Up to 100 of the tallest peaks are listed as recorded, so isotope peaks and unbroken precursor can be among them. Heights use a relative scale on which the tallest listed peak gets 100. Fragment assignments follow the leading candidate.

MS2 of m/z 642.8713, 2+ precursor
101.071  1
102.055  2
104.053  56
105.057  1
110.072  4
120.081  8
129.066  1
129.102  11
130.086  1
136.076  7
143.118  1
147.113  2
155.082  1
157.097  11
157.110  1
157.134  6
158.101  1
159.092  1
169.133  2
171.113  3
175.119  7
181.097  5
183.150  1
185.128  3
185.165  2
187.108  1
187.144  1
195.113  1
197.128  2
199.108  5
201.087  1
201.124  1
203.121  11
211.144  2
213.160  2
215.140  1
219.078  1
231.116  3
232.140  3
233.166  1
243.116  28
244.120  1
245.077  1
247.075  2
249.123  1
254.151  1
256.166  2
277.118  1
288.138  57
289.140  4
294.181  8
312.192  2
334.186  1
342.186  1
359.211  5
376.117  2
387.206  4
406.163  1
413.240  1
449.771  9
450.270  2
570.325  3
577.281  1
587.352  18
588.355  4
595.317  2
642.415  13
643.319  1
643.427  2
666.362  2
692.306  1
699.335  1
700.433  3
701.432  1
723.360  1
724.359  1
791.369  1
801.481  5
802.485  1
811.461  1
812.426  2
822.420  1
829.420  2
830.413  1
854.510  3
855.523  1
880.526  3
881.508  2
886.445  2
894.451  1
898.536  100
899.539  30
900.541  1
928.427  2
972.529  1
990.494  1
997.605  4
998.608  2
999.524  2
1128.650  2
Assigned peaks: 175.119 -> y(1), 587.352 -> y(5), 700.433 -> y(6), 801.481 -> y(7), 898.536 -> y(8), 449.771 -> y(8)^2, 997.605 -> y(9), 1128.650 -> y(10), 157.097 -> b(2), 288.138 -> b(3), 387.206 -> b(4), 157.110 -> y(1)-18, 570.325 -> y(5)-17, 880.526 -> y(8)-18, 881.508 -> y(8)-17, 129.102 -> a(2), 359.211 -> a(4), 169.133 -> int(VP-28), 171.113 -> int(PT-28), 181.097 -> int(PT-18), 183.150 -> int(IP-28), 187.144 -> int(TI-28), 197.128 -> int(VP), 199.108 -> int(PT), 203.121 -> int(VM-28), 211.144 -> int(IP), 215.140 -> int(TI), 231.116 -> int(VM), 294.181 -> int(PTI-18), 312.192 -> int(PTI), 413.240 -> int(TIPT), 104.053 -> imm(M), 105.057 -> imm(M)+i, 158.101 -> b(2)+i, 289.140 -> b(3)+i, 450.270 -> y(8)^2+i, 588.355 -> y(5)+i, 701.432 -> y(6)+i, 802.485 -> y(7)+i, 899.539 -> y(8)+i, 900.541 -> y(8)+2i, 998.608 -> y(9)+i
ID: GVMVPTIPTLTR
Posterior probability: 0.99
Modifications: none | Elemental formula: C57H101N15O16S | Error: +0.7 ppm | Backbone bonds with an ion: 7 of 11 | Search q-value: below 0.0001 | Taxon: Myxococcus xanthus | Observed mass: 1283.728 Da | Residues whose order the peaks leave open: G1-V2, P8-T11
Probably mixed in: GVLHTTGGYLVYAATTFR (3+, m/z 643.01): 595.317 -> y(5), 666.362 -> b(7), 829.420 -> y(7), 886.445 -> b(9), 999.524 -> b(10)

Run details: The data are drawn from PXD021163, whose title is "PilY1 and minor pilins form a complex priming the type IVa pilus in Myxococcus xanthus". The origin of the sample is Myxococcus xanthus DK 1622. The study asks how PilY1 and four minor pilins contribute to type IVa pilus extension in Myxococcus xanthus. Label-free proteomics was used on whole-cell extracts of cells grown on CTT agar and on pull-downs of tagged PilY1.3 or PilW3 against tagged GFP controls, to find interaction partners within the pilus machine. Experimental condition: strain: DK1622 derivative. Protein digestion was performed with trypsin. The instrument in this experiment was Q Exactive.